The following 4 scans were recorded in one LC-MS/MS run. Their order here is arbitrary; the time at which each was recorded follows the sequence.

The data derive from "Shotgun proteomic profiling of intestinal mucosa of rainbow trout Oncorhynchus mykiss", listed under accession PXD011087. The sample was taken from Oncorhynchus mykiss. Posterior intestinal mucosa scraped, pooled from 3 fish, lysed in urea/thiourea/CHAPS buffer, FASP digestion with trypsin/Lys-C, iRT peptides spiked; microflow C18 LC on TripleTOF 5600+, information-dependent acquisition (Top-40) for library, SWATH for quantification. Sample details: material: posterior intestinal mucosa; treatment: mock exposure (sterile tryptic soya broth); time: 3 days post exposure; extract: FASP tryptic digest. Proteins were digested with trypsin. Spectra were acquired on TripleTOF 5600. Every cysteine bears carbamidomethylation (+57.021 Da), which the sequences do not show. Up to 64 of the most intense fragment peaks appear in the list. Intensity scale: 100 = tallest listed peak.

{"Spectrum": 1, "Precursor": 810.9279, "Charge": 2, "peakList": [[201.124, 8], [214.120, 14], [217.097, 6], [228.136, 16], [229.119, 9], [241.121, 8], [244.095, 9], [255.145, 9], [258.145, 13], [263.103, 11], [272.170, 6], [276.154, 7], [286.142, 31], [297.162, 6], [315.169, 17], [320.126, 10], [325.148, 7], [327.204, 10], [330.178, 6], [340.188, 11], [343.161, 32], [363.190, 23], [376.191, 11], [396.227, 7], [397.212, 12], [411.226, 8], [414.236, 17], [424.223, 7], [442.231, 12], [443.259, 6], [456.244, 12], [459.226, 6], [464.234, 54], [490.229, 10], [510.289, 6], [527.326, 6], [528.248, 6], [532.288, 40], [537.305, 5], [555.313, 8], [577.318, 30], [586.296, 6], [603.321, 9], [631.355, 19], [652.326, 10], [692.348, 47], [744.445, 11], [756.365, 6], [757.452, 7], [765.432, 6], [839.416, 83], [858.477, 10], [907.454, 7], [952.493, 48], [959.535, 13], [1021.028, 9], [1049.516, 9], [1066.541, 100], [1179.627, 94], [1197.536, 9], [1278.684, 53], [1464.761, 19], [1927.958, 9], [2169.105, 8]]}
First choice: GVGEVLNLFDITSEK, near certain, 99%
Peaks accounted for: 201.124 int EV-CO, 214.120 b3, 228.136 int LN, 229.119 int EV, 258.145 y2-H2O, 263.103 int FD, 276.154 y2, 286.142 int VGE, 325.148 b4-H2O, 327.204 int VLN, 343.161 b4, 363.190 y3, 414.236 a5, 424.223 b5-H2O, 442.231 b5, 456.244 int EVLN, 464.234 y4, 490.229 int NLFD, 537.305 b6-H2O, 555.313 b6, 577.318 y5, 652.326 b7-NH3, 692.348 y6, 839.416 y7, 952.493 y8, 1049.516 y9-NH3, 1066.541 y9, 1179.627 y10, 1278.684 y11, 1464.761 y13
tR = 74.3 min

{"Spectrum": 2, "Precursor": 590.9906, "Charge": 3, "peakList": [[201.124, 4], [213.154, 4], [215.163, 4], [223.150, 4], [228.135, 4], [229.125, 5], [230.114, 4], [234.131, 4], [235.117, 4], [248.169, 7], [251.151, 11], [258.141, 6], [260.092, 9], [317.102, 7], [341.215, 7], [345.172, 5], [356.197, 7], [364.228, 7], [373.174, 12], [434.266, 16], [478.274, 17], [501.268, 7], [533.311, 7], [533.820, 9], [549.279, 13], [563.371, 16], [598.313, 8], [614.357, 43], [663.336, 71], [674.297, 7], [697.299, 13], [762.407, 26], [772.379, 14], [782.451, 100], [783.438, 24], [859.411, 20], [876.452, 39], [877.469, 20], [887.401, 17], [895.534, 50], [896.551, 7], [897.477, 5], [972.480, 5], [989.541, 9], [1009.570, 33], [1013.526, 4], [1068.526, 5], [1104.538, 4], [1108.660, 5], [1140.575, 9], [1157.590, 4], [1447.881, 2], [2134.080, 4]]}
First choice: SGDLKIPAINVNDSVTK, near certain, 99%
Peaks accounted for: 201.124 int VT, 228.135 int IN, 260.092 b3, 373.174 b4, 434.266 y4, 501.268 b5, 614.357 b6, 663.336 y6, 762.407 y7, 782.451 b8, 859.411 y8-NH3, 876.452 y8, 895.534 b9, 989.541 y9, 1009.570 b10, 1108.660 b11
tR = 53.0 min

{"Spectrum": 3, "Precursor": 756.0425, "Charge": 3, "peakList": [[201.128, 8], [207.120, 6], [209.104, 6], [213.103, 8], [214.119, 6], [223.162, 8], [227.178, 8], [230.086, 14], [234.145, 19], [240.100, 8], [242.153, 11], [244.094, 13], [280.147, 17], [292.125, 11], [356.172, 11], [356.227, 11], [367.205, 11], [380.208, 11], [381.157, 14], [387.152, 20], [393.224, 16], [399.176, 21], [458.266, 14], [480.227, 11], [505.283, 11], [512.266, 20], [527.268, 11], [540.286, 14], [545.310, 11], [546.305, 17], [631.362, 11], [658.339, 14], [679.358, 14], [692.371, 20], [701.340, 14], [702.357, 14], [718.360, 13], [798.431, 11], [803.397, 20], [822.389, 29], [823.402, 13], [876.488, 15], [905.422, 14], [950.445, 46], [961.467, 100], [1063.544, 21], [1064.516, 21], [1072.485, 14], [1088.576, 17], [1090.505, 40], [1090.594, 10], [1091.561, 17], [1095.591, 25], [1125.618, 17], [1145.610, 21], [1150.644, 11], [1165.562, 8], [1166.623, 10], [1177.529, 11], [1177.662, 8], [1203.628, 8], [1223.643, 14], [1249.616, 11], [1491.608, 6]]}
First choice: NFHIFYQLLEGGEQDQLSK, near certain, 99%
Peaks accounted for: 234.145 y2, 244.094 int EGG, 399.176 b3, 458.266 y4-NH3, 512.266 b4, 701.340 y6-NH3, 718.360 y6, 822.389 b6, 950.445 b7, 961.467 y9, 1063.544 b8, 1072.485 y10-H2O, 1090.505 y10
tR = 73.0 min

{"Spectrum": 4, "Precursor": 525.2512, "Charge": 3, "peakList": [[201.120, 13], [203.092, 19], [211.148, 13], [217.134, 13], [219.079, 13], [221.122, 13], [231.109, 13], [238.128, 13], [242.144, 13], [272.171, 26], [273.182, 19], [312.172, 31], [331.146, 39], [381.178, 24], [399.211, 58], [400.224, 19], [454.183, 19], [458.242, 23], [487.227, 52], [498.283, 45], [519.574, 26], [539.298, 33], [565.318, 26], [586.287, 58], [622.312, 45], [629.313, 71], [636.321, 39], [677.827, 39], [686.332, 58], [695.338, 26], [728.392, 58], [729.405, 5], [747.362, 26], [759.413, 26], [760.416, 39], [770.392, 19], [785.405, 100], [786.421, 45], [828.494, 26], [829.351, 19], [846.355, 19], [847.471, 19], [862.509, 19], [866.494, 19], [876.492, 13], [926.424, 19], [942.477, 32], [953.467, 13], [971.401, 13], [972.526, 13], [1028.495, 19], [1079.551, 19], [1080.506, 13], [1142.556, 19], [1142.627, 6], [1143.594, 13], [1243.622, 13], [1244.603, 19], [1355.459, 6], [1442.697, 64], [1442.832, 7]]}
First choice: MAQTNGWGVMVSHR, near certain, 99%
Peaks accounted for: 312.172 y2, 331.146 b3, 399.211 y3, 498.283 y4, 519.574 precursor-NH3(3+), 622.312 y11(2+), 629.313 y5, 677.827 y12-NH3(2+), 686.332 y12(2+), 728.392 y6, 785.405 y7, 846.355 b8, 953.467 y8-H2O, 1028.495 y9, 1142.556 y10, 1243.622 y11, 1442.697 y13
tR = 46.6 min